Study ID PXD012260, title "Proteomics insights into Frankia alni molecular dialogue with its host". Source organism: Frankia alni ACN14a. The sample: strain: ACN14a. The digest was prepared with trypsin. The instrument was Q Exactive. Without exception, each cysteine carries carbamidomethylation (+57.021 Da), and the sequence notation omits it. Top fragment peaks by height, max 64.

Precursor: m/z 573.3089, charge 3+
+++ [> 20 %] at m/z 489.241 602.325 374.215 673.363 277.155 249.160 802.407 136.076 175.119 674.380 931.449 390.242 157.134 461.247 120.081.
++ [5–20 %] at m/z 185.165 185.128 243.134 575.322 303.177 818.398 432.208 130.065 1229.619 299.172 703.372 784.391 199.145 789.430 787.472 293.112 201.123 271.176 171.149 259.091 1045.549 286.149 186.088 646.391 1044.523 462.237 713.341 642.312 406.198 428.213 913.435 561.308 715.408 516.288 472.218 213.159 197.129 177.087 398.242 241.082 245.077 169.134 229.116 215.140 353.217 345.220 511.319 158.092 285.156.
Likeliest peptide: LYLVGGALEEALDAQR
ID confidence: 0.99
Chemical formula: C76H124N20O25 | Calculated mass: 1716.9046 Da | Explained intensity: 72% | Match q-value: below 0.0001 | Source protein: Glutamyl-tRNA(Gln) amidotransferase subunit A (gatA, Q0RDI2) | Taxon: Frankia alni | Order not fixed by the main ion series: L1-Y2, G5-L8
Peak identities:
m/z 489.241: y(4)
m/z 602.325: y(5)
m/z 374.215: y(3)
m/z 673.363: y(6)
m/z 277.155: b(2)
m/z 249.160: a(2)
m/z 802.407: y(7)
m/z 136.076: immonium Y
m/z 175.119: y(1)
m/z 931.449: y(8)
m/z 390.242: b(3)
m/z 157.134: int(AL-CO)
m/z 185.165: int(LV-CO)
m/z 185.128: int(AL)
m/z 243.134: int(LE)
m/z 303.177: y(2)
m/z 1229.619: y(12)
m/z 299.172: int(GGAL)
m/z 784.391: y(7)-H2O
m/z 787.472: b(8)
m/z 259.091: int(EE)
m/z 1045.549: b(10)
m/z 286.149: y(2)-NH3
m/z 186.088: int(GGA)
m/z 428.213: int(LDAQ)
m/z 913.435: y(8)-H2O
m/z 472.218: y(4)-NH3
m/z 213.159: int(LV)
m/z 241.082: int(EE-H2O)
m/z 215.140: int(LE-CO)
m/z 158.092: y(1)-NH3
m/z 285.156: int(VGGA)